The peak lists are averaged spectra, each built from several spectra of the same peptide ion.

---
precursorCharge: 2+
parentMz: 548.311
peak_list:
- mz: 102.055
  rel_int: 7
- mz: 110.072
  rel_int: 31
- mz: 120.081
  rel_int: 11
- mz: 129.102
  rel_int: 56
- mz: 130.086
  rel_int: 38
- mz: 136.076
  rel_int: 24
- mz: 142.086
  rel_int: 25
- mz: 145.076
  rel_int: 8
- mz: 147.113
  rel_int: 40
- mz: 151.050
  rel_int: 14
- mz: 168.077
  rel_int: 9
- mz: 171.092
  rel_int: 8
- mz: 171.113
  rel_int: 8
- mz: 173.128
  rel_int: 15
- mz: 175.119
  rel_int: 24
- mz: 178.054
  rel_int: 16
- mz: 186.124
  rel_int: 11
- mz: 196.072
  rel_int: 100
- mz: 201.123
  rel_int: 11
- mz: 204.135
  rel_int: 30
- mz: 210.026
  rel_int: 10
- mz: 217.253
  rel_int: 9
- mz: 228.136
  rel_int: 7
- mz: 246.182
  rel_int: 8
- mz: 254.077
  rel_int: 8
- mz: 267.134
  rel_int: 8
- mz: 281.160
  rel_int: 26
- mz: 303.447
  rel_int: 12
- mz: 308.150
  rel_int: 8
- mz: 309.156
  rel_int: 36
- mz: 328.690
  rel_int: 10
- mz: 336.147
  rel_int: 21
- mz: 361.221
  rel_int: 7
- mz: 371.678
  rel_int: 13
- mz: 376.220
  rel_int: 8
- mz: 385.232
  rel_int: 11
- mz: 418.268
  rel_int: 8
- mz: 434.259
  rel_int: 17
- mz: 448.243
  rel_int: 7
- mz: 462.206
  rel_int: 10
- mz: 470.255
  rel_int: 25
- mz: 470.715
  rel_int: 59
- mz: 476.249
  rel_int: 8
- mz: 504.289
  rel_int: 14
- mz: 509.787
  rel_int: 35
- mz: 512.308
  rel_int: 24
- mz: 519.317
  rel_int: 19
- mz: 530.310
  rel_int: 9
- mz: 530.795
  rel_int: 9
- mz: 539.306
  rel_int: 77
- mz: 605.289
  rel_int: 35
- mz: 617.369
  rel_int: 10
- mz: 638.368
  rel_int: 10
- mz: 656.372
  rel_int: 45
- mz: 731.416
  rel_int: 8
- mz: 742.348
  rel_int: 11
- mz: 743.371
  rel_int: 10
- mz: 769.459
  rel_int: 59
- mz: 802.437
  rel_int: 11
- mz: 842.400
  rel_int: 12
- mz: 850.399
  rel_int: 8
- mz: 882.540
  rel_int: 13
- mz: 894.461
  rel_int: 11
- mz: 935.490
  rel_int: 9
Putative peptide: [+42.0106]-NGIIHTTIGK, 0.99
Theoretical neutral mass: 1094.6084 Da
Share of listed intensity explained: 48%
From protein: Large ribosomal subunit protein uL1 (rplA, P0A7L0)
Protein's organism: Escherichia coli
Residues whose order the peaks leave open: N1-G2, T7-I8
Matched peaks: 196.072 (b2-H2O) | 539.306 (parent-H2O 2+) | 769.459 (y7) | 129.102 (y1-H2O) | 656.372 (y6) | 147.113 (y1) | 130.086 (y1-NH3) | 309.156 (b3-H2O) | 110.072 (imm. H) | 204.135 (y2) | 519.317 (y5) | 882.540 (y8) | 385.232 (y7 2+) | 186.124 (y2-H2O) | 638.368 (y6-H2O) | 328.690 (y6 2+) | 171.113 (GI internal) | 418.268 (y4)

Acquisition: Derived from Escherichia coli. Note that fragmentation was by HCD.